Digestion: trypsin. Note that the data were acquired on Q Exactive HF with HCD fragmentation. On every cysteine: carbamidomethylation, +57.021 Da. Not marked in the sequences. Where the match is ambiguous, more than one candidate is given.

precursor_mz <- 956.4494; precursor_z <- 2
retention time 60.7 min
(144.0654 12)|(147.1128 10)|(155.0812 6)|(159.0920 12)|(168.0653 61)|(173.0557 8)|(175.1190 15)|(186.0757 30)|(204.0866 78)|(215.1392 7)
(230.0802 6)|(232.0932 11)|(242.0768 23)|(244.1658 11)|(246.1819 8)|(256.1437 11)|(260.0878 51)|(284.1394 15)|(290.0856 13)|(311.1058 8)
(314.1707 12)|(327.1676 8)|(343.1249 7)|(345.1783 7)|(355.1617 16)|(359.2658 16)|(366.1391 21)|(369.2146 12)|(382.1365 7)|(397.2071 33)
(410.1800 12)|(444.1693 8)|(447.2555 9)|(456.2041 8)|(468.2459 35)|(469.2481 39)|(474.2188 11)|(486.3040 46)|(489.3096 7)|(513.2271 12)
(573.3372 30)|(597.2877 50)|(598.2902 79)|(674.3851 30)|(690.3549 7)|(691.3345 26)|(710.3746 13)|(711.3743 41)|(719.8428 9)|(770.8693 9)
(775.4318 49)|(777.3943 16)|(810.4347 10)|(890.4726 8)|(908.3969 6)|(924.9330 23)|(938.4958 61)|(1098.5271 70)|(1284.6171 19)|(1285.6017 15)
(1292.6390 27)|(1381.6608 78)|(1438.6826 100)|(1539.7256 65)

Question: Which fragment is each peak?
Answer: 1438.6826: y12; 1381.6608: y11; 1098.5271: y9; 1539.7256: y13; 938.4958: y8; 260.0878: b3; 775.4318: y7; 486.3040: y4; 573.3372: y5; 674.3851: y6; 691.3345: y11^2+; 242.0768: b3-H2O; 1284.6171: y10; 355.1617: b4-H2O; 284.1394: internal PW; 175.1190: y1; 369.2146: internal ITGP; 159.0920: W immonium; 513.2271: b6-H2O; 232.0932: a3; 474.2188: b5; 256.1437: internal PW-CO; 719.8428: y12^2+; 173.0557: b2; 444.1693: internal PWC; 215.1392: internal IT; 155.0812: internal GP

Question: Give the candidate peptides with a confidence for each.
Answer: {"DGSITGPWCYTTSPTLR": "secure, 99%"}